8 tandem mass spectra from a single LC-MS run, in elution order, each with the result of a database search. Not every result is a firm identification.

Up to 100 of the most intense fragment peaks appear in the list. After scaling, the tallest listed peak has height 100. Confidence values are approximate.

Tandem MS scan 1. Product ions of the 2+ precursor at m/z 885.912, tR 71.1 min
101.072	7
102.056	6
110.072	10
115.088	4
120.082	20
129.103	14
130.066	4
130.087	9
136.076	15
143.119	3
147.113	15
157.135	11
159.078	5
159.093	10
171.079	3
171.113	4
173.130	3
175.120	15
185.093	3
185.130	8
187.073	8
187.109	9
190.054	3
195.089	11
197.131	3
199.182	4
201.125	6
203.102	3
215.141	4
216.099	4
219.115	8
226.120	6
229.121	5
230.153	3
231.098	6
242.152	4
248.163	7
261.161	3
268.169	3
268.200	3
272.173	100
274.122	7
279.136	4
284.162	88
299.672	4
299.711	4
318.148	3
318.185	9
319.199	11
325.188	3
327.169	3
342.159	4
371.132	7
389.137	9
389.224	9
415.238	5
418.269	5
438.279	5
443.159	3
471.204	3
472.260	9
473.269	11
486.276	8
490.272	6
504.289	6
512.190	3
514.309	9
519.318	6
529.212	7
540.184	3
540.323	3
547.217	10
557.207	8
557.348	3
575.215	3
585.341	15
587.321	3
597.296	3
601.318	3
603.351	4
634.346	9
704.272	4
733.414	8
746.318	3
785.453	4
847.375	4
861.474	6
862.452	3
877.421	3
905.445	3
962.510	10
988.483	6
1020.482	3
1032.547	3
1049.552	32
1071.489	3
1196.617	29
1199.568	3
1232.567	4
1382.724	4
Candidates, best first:
1) GEN[Deamidated]SWFSTQVDTVATK: very high
Matched intensity: 31%
Backbone bonds with an ion: 13 of 15
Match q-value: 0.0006
Assigned peaks: 101.072 [Q immonium] | 102.056 [E immonium] | 120.082 [F immonium] | 129.103 [y1-H2O] | 130.087 [y1-NH3] | 147.113 [y1] | 159.078 [a2] | 159.093 [W immonium] | 187.073 [b2] | 230.153 [y2-H2O] | 248.163 [y2] | 319.199 [y3] | 389.137 [b4] | 418.269 [y4] | 519.318 [y5] | 547.217 [a5] | 557.207 [b5-H2O] | 575.215 [b5] | 634.346 [y6] | 704.272 [b6-H2O] | 733.414 [y7] | 861.474 [y8] | 962.510 [y9] | 1049.552 [y10] | 1196.617 [y11] | 1382.724 [y12]

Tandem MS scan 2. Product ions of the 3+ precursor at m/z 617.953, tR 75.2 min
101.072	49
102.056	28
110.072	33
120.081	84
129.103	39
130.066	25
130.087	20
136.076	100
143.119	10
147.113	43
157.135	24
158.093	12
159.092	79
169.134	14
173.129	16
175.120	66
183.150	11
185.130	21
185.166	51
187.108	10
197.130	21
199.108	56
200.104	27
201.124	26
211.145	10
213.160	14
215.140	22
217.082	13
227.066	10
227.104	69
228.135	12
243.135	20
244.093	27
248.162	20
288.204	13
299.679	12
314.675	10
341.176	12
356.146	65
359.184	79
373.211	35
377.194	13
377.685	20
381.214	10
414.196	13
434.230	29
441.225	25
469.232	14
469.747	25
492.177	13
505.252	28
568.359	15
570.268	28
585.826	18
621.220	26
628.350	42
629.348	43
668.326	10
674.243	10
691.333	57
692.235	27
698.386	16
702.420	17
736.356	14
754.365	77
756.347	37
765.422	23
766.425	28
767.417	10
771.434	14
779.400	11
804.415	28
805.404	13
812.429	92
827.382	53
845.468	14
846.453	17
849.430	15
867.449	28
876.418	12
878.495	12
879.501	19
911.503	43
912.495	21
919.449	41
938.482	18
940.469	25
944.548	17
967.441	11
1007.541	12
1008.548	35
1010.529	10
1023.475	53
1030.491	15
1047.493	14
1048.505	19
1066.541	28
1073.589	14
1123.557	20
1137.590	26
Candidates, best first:
1) M[Oxidation]TDQEAIQDLWQW[Oxidation]R: moderate
Assigned peaks: 101.072 [Q immonium] | 102.056 [E immonium] | 158.093 [y1-NH3] | 159.092 [W immonium] | 175.120 [y1] | 359.184 [y2-H2O] | 377.194 [y2] | 492.177 [b4] | 505.252 [y3] | 621.220 [b5] | 674.243 [b6-H2O] | 691.333 [y4] | 736.356 [y11-NH3++] | 804.415 [y5] | 919.449 [y6] | 1047.493 [y7]

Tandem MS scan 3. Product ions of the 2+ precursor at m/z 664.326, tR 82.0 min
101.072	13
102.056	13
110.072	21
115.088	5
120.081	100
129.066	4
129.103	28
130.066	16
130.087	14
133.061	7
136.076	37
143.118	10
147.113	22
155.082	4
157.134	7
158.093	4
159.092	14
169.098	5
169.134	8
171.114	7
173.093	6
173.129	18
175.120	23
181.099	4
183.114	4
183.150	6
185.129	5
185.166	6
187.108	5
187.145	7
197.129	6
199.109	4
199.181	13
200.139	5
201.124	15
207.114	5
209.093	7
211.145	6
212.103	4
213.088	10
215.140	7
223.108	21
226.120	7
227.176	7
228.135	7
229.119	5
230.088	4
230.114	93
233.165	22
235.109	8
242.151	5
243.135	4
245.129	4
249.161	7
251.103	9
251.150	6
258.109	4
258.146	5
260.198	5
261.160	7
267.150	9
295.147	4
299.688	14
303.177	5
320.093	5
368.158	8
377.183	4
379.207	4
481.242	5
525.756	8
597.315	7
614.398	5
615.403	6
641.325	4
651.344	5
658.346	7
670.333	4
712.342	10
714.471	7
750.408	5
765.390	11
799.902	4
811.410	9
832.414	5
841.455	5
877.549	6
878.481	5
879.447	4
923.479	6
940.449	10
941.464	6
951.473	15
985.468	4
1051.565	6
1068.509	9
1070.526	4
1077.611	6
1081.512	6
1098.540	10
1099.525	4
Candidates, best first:
1) TEHLGLNWFPN: very high
Matched intensity: 33%
Backbone bonds with an ion: 7 of 10
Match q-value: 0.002
Peptide ends: one end was not made by the enzyme
Assigned peaks: 102.056 [E immonium] | 110.072 [H immonium] | 120.081 [F immonium] | 133.061 [y1] | 159.092 [W immonium] | 212.103 [y2-H2O] | 213.088 [b2-H2O] | 230.114 [y2] | 368.158 [b3] | 377.183 [y3] | 481.242 [b4] | 651.344 [b6] | 765.390 [b7] | 923.479 [a8] | 951.473 [b8] | 1081.512 [b9-NH3] | 1098.540 [b9]

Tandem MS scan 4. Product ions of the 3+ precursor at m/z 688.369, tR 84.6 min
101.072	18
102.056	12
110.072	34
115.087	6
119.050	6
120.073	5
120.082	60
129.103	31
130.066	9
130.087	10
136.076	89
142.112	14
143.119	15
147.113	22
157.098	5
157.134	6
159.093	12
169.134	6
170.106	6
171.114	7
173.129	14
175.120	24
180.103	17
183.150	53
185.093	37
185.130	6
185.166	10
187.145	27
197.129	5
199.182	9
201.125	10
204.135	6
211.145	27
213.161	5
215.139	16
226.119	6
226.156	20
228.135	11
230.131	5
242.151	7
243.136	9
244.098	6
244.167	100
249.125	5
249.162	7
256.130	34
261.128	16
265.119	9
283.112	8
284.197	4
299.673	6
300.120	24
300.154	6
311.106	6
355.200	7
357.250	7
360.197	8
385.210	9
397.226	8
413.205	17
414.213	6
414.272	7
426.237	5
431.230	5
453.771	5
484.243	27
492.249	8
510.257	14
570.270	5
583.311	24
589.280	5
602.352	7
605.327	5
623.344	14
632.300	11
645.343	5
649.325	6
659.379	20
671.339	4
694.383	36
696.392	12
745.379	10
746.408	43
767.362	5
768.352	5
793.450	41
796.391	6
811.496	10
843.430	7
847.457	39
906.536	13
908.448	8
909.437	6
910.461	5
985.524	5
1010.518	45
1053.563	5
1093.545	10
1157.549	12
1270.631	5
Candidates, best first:
1) PLPSDIAVIM[Oxidation]YTSGSTGLPK: very high
Matched intensity: 62%
Backbone bonds with an ion: 15 of 19
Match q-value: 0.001
Assigned peaks: 129.103 [y1-H2O] | 130.087 [y1-NH3] | 136.076 [Y immonium] | 143.119 [internal AV-CO] | 147.113 [y1] | 157.098 [internal PS-CO] | 157.134 [internal IA-CO] | 171.114 [internal AV] | 183.150 [a2] | 185.093 [internal PS] | 185.130 [internal IA] | 185.166 [internal VI-CO] | 211.145 [b2] | 213.161 [internal VI] | 226.156 [y2-H2O] | 244.167 [y2] | 249.162 [y5-H2O++] | 261.128 [internal IM[Oxidation]] | 265.119 [internal YT] | 283.112 [internal M[Oxidation]Y-CO] | 284.197 [internal IAV] | 300.120 [internal PSD] | 300.154 [internal DIA] | 311.106 [internal M[Oxidation]Y] | 357.250 [y3] | 360.197 [internal VIM[Oxidation]] | 413.205 [internal LPSD] | 414.272 [y4] | 431.230 [internal AVIM[Oxidation]] | 484.243 [internal PSDIA] | 492.249 [b5-H2O] | 510.257 [b5] | 570.270 [y11-H2O++] | 583.311 [internal PSDIAV] | 602.352 [y6] | 605.327 [b6-H2O] | 623.344 [b6] | 659.379 [y7] | 694.383 [b7] | 746.408 [y8] | 793.450 [b8] | 847.457 [y9] | 906.536 [b9] | 1010.518 [y10] | 1053.563 [b10] | 1157.549 [y11] | 1270.631 [y12]

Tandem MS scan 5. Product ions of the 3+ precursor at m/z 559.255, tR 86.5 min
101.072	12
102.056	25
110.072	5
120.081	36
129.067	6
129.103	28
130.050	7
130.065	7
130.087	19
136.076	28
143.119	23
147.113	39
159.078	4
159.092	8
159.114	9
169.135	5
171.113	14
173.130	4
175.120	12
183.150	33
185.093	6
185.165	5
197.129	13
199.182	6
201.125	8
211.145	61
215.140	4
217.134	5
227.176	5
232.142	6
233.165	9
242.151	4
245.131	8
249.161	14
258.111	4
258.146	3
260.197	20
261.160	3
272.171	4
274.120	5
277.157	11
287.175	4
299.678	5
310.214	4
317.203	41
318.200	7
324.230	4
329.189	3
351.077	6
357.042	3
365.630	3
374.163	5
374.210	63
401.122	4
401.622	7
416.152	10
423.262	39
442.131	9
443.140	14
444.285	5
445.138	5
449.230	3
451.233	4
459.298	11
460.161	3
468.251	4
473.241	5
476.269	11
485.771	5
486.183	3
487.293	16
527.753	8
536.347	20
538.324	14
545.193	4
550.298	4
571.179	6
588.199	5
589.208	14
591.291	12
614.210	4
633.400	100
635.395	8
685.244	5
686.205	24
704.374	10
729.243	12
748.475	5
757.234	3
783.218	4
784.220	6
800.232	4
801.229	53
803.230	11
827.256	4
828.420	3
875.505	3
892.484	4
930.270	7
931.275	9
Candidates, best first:
1) LFQEDDEIPLYLK with an iron(III) ion in place of three protons (+52.911 Da) (unlocalised): high
Assigned peaks: 101.072 [Q immonium] | 102.056 [E immonium] | 120.081 [F immonium] | 129.103 [y1-H2O] | 130.087 [y1-NH3] | 136.076 [Y immonium] | 147.113 [y1] | 233.165 [a2] | 260.197 [y2] | 261.160 [b2] | 317.203 [y5++] | 324.230 [internal IPL] | 374.210 [internal PLY] | 423.262 [y3] | 487.293 [internal IPLY] | 536.347 [y4] | 571.179 [b4] | 633.400 [y5] | 686.205 [b5] | 783.218 [b6-H2O] | 801.229 [b6] | 930.270 [b7]

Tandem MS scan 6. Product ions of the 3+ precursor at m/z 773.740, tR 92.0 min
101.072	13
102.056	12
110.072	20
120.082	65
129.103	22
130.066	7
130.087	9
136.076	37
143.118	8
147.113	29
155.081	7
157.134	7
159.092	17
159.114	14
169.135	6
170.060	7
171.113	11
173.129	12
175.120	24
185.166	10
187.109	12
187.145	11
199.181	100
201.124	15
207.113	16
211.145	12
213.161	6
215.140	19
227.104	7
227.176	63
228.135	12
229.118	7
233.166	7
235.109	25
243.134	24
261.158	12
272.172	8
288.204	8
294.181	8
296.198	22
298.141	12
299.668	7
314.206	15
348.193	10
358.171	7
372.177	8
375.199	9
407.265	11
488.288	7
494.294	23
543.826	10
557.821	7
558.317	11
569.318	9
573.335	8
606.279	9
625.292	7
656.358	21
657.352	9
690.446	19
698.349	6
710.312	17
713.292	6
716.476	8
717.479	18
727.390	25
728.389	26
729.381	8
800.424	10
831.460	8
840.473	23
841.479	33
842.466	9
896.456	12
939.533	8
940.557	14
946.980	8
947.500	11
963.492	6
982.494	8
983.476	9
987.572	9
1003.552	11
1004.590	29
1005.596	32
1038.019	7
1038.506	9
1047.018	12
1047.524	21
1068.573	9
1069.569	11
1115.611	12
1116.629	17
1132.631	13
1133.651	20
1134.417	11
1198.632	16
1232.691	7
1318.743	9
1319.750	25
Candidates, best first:
1) LLEATSYLSHQLDFNVLNNK: very high
Matched intensity: 33%
Backbone bonds with an ion: 10 of 19
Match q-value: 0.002
Assigned peaks: 101.072 [Q immonium] | 102.056 [E immonium] | 110.072 [H immonium] | 120.082 [F immonium] | 129.103 [y1-H2O] | 130.087 [y1-NH3] | 136.076 [Y immonium] | 147.113 [y1] | 199.181 [a2] | 227.176 [b2] | 261.158 [y2] | 294.181 [y5++] | 358.171 [y3-NH3] | 375.199 [y3] | 488.288 [y4] | 698.349 [y18+++] | 896.456 [y15++] | 946.980 [y16++] | 963.492 [y8] | 982.494 [y17++] | 1038.019 [y18-H2O++] | 1038.506 [y18-NH3++] | 1047.018 [y18++] | 1047.524 [y18++ 13C]

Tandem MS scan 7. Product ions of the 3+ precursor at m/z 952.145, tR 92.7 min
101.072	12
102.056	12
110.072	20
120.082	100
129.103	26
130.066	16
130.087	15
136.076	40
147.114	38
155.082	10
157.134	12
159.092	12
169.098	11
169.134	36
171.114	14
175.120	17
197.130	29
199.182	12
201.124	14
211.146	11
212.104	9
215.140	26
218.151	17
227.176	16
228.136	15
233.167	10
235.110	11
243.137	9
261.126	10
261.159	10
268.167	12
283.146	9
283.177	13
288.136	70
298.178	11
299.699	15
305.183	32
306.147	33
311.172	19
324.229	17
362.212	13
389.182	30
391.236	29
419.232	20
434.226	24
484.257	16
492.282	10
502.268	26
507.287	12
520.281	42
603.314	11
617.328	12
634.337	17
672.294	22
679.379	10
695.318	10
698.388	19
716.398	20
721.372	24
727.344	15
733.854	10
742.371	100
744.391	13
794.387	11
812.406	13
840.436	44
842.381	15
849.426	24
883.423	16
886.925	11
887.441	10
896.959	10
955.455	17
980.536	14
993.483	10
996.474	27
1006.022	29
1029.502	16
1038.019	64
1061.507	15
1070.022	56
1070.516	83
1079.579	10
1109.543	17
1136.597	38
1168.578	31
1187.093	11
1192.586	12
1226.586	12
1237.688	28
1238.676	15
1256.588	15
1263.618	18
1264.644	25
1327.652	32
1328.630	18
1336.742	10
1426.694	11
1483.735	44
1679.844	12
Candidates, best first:
1) ASFITPVPGGVGPMTVAM[Dioxidation]LM[Oxidation]QSTVESAK: low
2) ASFITPVPGGVGPM[Oxidation]TVAMLM[Dioxidation]QSTVESAK: very low
3) ASFITPVPGGVGPM[Oxidation]TVAM[Dioxidation]LMQSTVESAK: very low
Assigned peaks for the first candidate: 101.072 [Q immonium] | 102.056 [E immonium] | 120.082 [F immonium] | 129.103 [y1-H2O] | 130.087 [y1-NH3] | 147.114 [y1] | 201.124 [y2-NH3] | 212.104 [internal PGG] | 218.151 [y2] | 288.136 [b3-H2O] | 298.178 [internal TPV] | 305.183 [y3] | 306.147 [b3] | 311.172 [internal VPGG] | 391.236 [a4] | 419.232 [b4] | 434.226 [y4] | 492.282 [a5] | 502.268 [b5-H2O] | 520.281 [b5] | 617.328 [b6] | 634.337 [y6] | 698.388 [b7-H2O] | 716.398 [b7] | 721.372 [y7] | 849.426 [y8] | 955.455 [y18-H2O++] | 996.474 [y9] | 1038.019 [y21-CH4SO++] | 1061.507 [y21-NH3++] | 1070.022 [y21++] | 1070.516 [y21++ 13C] | 1109.543 [y10]

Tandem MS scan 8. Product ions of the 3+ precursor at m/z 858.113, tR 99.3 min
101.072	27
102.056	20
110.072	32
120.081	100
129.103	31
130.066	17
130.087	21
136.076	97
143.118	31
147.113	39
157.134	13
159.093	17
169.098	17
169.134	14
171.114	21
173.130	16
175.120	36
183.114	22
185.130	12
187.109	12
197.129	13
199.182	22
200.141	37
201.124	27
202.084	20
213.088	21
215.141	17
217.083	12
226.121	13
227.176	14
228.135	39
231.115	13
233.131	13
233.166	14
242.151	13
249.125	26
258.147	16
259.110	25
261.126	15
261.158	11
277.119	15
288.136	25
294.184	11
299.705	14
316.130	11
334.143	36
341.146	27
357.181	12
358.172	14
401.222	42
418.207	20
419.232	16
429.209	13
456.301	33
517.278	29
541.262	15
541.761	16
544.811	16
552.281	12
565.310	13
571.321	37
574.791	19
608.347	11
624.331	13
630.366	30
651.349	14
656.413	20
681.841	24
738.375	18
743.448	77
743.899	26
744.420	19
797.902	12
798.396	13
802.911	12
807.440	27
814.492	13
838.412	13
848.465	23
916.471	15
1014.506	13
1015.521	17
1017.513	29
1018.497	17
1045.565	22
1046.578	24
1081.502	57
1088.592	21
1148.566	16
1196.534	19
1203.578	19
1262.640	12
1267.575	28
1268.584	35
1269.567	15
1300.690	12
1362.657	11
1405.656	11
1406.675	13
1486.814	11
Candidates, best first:
1) QVFVSYNLQNTDSNFALLVENR as its M+1 isotope: low
2) QVFVSYNLQNTDSN[Deamidated]FALLVENR: very low
Assigned peaks for the first candidate: 101.072 [a1] | 102.056 [E immonium] | 120.081 [F immonium] | 136.076 [Y immonium] | 175.120 [y1] | 200.141 [a2] | 228.135 [b2] | 358.172 [b3-NH3] | 418.207 [y3] | 517.278 [y4] | 630.366 [y5] | 738.375 [y13-NH3++] | 743.448 [y6] | 814.492 [y7] | 838.412 [b7]

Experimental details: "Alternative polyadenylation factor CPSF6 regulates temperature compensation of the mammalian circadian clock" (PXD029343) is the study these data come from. In terms of species, the sample is from Homo sapiens. Proteins were digested with trypsin. The instrument in this experiment was Q Exactive HF; ions were fragmented by HCD.